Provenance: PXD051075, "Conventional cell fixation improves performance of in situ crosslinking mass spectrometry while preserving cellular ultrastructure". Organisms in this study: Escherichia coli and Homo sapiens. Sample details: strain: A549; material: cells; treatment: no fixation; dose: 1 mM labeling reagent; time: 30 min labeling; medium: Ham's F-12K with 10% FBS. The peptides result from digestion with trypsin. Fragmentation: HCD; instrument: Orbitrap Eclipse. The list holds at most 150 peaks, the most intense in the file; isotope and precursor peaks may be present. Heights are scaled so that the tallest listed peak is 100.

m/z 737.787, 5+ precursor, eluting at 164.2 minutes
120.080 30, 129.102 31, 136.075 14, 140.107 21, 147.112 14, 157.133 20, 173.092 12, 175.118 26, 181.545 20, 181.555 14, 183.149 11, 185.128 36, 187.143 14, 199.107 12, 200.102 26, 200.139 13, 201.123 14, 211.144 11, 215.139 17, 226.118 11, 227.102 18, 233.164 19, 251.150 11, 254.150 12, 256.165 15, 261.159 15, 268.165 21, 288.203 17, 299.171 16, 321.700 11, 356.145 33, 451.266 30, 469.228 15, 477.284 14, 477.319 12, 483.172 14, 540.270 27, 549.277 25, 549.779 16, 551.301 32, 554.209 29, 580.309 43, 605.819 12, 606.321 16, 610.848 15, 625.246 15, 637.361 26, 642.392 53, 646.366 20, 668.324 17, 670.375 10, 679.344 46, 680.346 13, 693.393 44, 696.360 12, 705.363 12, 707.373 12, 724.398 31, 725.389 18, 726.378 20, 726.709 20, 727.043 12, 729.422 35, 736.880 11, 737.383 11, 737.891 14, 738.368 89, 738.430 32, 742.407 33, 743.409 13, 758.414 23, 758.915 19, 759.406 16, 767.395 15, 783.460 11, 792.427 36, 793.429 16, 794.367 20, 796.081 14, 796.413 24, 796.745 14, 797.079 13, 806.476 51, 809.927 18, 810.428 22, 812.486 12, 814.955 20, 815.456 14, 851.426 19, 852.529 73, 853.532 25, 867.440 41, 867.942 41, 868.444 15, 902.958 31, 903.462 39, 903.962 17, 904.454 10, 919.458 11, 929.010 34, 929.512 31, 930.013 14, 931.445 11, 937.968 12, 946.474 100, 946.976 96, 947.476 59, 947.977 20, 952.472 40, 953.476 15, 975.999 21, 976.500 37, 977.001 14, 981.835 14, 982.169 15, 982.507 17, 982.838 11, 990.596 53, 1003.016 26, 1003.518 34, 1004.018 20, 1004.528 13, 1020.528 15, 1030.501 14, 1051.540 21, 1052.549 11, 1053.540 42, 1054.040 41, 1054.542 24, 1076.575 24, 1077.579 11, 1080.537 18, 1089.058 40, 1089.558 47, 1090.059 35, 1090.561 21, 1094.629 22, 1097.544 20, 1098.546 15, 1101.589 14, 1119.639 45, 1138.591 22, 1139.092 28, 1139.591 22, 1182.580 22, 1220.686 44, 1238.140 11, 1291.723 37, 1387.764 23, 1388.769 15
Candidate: QSKPVTTPEEIAQVATISAN(deam)GDKEIGNIISDAMKK
Confidence: very likely
Chemical formula: C157H266N42O57S
Calculated monoisotopic mass: 3683.8928 Da
Bond coverage: 16 of 34
Species: Homo sapiens
Fragment matches:
- y1+, 147.112
- y4+, 477.284
- y6+, 679.344
- y7+, 792.427
- y10+, 1076.575
- y15++, 809.927
- y16++, 867.440
- y17++, 902.958
- y18++, 946.474
- y19++, 1003.016
- y20++, 1053.540
- y21++, 1089.058
- y21+++, 726.378
- y22++, 1138.591
- y24++, 1238.140
- y28+++, 981.835
- b7+, 742.407
- b10+, 1097.544
- b10++, 549.277
- b11++, 605.819
- b13++, 705.363
- y1-H2O+, 129.102
- y18-NH3++, 937.968
- b7-H2O+, 724.398
- b7-NH3+, 725.389
- b10-H2O++, 540.270
- b13-H2O++, 696.360
- int(AQV), 299.171
- int(PEE), 356.145
- int(PEEI), 469.228
- int(PEEIAQ), 668.324
- b10++ M+1, 549.779
- b11++ M+1, 606.321
- y6+ M+1, 680.346
- y21+++ M+1, 726.709
- y21+++ M+2, 727.043
- b7+ M+1, 743.409
- y7+ M+1, 793.429
- y15++ M+1, 810.428
- y16++ M+1, 867.942
- y16++ M+2, 868.444
- y17++ M+1, 903.462
- y17++ M+2, 903.962
- y18++ M+1, 946.976
- y18++ M+2, 947.476
- y18++ M+3, 947.977
- y28+++ M+1, 982.169
- y28+++ M+2, 982.507
- y28+++ M+3, 982.838
- y19++ M+1, 1003.518
- y19++ M+2, 1004.018
- y19++ M+3, 1004.528
- y20++ M+1, 1054.040
- y20++ M+2, 1054.542
- y10+ M+1, 1077.579
- y21++ M+1, 1089.558
- y21++ M+2, 1090.059
- y21++ M+3, 1090.561
- b10+ M+1, 1098.546
- y22++ M+1, 1139.092
- y22++ M+2, 1139.591